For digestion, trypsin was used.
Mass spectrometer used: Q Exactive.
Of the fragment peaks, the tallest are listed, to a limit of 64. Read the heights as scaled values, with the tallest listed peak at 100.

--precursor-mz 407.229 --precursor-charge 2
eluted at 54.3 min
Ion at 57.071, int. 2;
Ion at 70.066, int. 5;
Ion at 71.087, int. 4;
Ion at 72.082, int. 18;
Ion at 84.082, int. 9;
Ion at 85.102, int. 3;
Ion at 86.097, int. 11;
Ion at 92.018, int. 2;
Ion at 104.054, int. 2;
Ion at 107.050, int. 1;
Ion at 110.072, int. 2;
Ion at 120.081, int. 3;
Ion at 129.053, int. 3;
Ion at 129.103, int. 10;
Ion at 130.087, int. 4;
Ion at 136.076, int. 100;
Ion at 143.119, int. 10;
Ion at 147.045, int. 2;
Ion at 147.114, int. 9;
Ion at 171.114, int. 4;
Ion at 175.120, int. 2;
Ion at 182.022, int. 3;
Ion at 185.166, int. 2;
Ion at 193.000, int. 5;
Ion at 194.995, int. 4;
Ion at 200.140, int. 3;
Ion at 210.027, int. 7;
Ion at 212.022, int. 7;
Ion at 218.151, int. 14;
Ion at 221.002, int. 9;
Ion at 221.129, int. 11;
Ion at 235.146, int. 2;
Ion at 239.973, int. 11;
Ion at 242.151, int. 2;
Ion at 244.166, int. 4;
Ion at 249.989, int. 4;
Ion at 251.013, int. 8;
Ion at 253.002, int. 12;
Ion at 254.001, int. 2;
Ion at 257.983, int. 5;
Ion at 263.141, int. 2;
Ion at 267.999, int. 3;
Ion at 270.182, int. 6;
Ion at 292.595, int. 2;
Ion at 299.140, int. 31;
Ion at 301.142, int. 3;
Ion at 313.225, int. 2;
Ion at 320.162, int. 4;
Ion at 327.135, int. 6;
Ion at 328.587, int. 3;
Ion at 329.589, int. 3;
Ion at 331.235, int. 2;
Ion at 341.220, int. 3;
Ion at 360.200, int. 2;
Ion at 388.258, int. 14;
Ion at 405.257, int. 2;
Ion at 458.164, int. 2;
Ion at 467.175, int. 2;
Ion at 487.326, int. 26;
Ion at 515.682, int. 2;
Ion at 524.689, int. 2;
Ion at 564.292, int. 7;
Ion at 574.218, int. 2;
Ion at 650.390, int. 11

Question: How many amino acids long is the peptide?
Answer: It contains 7 residues.

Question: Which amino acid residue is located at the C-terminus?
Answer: Lysine, symbol K.

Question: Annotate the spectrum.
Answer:
147.114,y1
218.151,y2
331.235,y3
388.258,y4
487.326,y5
244.166,y5++
650.390,y6
327.135,b2
129.103,y1-H2O
130.087,y1-NH3
200.140,y2-H2O
313.225,y3-H2O
299.140,a2
143.119,int(GL-CO)
171.114,int(GL)
235.146,int(YV-CO)
242.151,int(GLA)
263.141,int(YV)
270.182,int(VGL)
320.162,int(YVG)
341.220,int(VGLA)
72.082,imm V
84.082,imm K-NH3
86.097,imm L/I
136.076,imm Y

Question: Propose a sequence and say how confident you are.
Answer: YYVGLAK
Certainty: very strong
Alternatives: none

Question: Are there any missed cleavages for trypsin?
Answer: Zero missed sites.

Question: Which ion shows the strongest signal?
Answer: For m/z 136.076, the assignment is imm Y: the immonium ion of tyrosine.

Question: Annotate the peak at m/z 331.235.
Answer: It is y3 at m/z 331.235: the last 3 residues (LAK), charge 1+.

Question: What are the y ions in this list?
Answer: y1, y2, y3, y4, y5 and y6.